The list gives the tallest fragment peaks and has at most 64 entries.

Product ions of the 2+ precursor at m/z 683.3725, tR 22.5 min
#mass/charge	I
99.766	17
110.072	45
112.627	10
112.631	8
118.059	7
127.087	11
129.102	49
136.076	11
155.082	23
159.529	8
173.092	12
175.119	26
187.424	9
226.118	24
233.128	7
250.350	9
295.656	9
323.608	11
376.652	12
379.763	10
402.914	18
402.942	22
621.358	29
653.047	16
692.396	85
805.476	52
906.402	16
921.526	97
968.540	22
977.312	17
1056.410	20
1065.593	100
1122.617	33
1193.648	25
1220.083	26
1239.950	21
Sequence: ATAGPYIASGTTKK
Confidence: firm, 99%
PTMs: none | Formula: C60H100N16O20 | Calculated mass: 1364.7300 Da | Intensity explained: 51% | Cleavages seen: 7 of 13 | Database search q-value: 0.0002 | Species: Schistosoma mansoni | Observed mass: 1364.730 Da | Order not fixed by the main ion series: A1-T2, S9-K14
Peak identities: y6 at 621.358 | y7 at 692.396 | y8 at 805.476 | y9 at 968.540 | y10 at 1065.593 | y11 at 1122.617 | y12 at 1193.648 | b2 at 173.092 | y1-H2O at 129.102 | b2-H2O at 155.082 | b3-H2O at 226.118 | Y immonium at 136.076

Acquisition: Species sampled: Schistosoma mansoni. Recorded for this sample: material: esophageal fragment; time: adult, 45 days after mouse infection. Proteolytic enzyme: trypsin.